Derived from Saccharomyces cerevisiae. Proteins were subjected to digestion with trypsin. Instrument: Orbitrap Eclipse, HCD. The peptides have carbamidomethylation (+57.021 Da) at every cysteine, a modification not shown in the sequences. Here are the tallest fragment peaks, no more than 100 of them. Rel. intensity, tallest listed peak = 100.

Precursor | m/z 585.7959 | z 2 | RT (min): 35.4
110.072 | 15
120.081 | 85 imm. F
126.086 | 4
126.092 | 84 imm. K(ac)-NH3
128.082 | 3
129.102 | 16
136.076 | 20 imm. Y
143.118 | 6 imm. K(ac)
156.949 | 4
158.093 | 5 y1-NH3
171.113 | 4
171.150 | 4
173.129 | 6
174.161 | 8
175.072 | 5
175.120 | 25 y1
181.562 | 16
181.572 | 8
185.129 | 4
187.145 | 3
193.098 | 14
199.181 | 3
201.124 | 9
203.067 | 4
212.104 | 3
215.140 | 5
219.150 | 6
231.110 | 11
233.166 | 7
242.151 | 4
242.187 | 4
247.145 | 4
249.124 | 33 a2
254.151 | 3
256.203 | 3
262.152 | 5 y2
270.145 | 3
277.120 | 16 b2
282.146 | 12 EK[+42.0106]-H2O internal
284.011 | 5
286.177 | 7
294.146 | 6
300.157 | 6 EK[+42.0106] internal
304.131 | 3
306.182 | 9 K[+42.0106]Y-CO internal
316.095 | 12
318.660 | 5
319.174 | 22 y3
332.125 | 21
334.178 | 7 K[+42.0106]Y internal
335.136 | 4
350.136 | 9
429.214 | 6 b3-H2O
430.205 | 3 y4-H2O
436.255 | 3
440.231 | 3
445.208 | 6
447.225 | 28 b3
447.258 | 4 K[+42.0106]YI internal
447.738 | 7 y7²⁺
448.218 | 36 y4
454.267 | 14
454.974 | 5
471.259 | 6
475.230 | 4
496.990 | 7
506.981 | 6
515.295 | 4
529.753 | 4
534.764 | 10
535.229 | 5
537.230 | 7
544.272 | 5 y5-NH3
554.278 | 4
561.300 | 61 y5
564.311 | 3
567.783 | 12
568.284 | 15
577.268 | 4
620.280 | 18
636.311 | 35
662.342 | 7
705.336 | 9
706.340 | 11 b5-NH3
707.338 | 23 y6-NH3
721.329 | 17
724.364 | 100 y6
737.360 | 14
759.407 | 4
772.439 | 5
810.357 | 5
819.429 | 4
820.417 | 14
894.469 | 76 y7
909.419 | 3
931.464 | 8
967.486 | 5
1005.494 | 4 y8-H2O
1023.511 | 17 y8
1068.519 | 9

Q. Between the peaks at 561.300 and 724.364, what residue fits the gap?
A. The gap equals 163.064 and corresponds to tyrosine (Y), which has a residue mass of 163.063.

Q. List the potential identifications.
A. FEK[+42.0106]YIEGSR
Confidence: confident
Alternatives: none in contention